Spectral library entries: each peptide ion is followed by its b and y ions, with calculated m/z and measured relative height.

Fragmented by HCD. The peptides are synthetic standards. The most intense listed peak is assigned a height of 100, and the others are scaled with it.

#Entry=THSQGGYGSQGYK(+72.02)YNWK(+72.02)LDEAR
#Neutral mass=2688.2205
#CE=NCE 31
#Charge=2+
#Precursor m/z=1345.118
Product m/z	Intensity	Ion
175.119	100.0	y1
239.114	56.1	b2
246.156	46.9	y2
326.146	32.9	b3
375.199	67.3	y3
454.204	12.1	b4
490.226	10.8	y4
511.226	13.8	b5
568.247	14.2	b6
603.310	35.5	y5
731.311	57.1	b7
803.426	37.2	y6
1103.548	20.4	y8
1266.611	51.7	y9
1294.594	50.0	y21²⁺
1423.624	9.9	b13
1466.727	29.8	y10
1586.687	3.2	b14
1629.791	7.5	y11
1686.812	31.2	y12
1814.871	3.4	y13
1886.809	3.7	b16
1901.903	22.1	y14
1958.924	33.3	y15

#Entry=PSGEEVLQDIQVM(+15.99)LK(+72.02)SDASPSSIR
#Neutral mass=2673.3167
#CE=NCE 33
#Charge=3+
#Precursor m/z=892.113
Product m/z	Intensity	Ion
175.119	64.5	y1
185.092	16.5	b2
359.198	33.1	y7²⁺
371.156	15.9	b4
462.267	12.4	y4
559.320	50.4	y5
599.267	26.6	b6
646.352	36.7	y6
712.351	21.6	b7
717.389	44.8	y7
832.416	35.0	y8
840.410	37.2	b8
919.448	100.0	y9
955.437	33.6	b9
979.475	77.2	b17²⁺
1068.521	22.1	b10
1119.564	77.0	y10
1196.579	17.8	b11
1232.648	42.9	y11
1250.610	20.5	b23²⁺

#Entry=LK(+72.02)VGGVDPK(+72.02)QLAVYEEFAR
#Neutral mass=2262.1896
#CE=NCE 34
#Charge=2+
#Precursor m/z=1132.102
Product m/z	Intensity	Ion
175.119	19.7	y1
246.156	5.1	y2
314.207	55.1	b2
393.224	9.4	y3
413.276	14.8	b3
470.297	2.9	b4
522.267	9.6	y4
527.319	5.5	b5
651.310	5.5	y5
741.414	3.4	b7
761.899	4.8	y12²⁺
814.373	28.1	y6
913.441	16.0	y7
984.479	27.8	y8
1097.563	17.6	y9
1225.621	18.8	y10
1425.737	4.6	y11
1522.790	100.0	y12
1637.817	25.5	y13
1793.907	6.7	y15
1850.928	11.4	y16
1949.997	10.9	y17

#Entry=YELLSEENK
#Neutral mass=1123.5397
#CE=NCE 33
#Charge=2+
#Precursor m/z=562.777
Product m/z	Intensity	Ion
147.113	8.6	y1
261.156	25.8	y2
293.113	100.0	b2
390.198	10.9	y3
406.197	14.6	b3
519.241	11.0	y4
606.273	62.4	y5
719.357	49.8	y6
832.441	79.5	y7
961.484	19.8	y8

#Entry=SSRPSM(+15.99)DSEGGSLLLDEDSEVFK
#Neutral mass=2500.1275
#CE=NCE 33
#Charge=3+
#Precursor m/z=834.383
Product m/z	Intensity	Ion
147.113	17.2	y1
175.071	2.6	b2
294.181	33.6	y2
331.172	18.4	b3
389.163	1.8	b7²⁺
393.250	18.8	y3
432.679	8.2	b8²⁺
497.201	8.3	b9²⁺
515.257	2.4	b5
522.292	6.4	y4
525.711	5.8	b10²⁺
541.256	1.9	y9²⁺
554.222	14.6	b11²⁺
597.738	29.6	b12²⁺
609.324	23.4	y5
654.280	24.4	b13²⁺
662.293	5.7	b6
710.822	8.6	b14²⁺
724.351	17.8	y6
777.320	15.5	b7
853.394	25.3	y7
864.352	8.0	b8
968.421	97.7	y8
993.394	18.8	b9
1050.416	8.2	b10
1081.505	100.0	y9
1107.437	11.5	b11
1194.469	36.2	b12
1194.589	38.7	y10
1307.553	33.8	b13
1394.705	2.6	y12
1420.637	12.9	b14
1508.748	2.7	y14

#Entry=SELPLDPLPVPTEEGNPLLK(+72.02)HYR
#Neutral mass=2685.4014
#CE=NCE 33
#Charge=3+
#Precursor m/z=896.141
Product m/z	Intensity	Ion
175.119	10.7	y1
217.082	58.9	b2
238.124	0.5	y3²⁺
330.166	10.2	b3
338.182	12.0	y2
394.724	1.9	y5²⁺
427.219	8.4	b4
451.266	0.7	y6²⁺
475.241	20.7	y3
499.793	14.6	y7²⁺
540.303	2.4	b5
556.814	1.2	y8²⁺
585.325	1.5	y9²⁺
649.846	1.3	y10²⁺
655.330	2.6	b6
675.357	22.7	y4
714.367	3.3	y11²⁺
752.383	0.8	b7
764.891	2.8	y12²⁺
788.441	16.6	y5
813.418	100.0	y13²⁺
862.952	3.9	y14²⁺
865.467	1.5	b8
901.525	6.0	y6
911.478	41.4	y15²⁺
968.020	6.9	y16²⁺
998.578	53.6	y7
1016.547	21.5	y17²⁺
1061.588	1.4	b10
1074.060	5.1	y18²⁺
1112.621	7.4	y8
1130.602	1.8	y19²⁺
1169.643	18.6	y9
1179.129	4.9	y20²⁺
1298.685	13.2	y10
1427.728	6.4	y11
1528.775	5.1	y12
1625.828	67.3	y13
1724.897	3.6	y14
1821.949	16.3	y15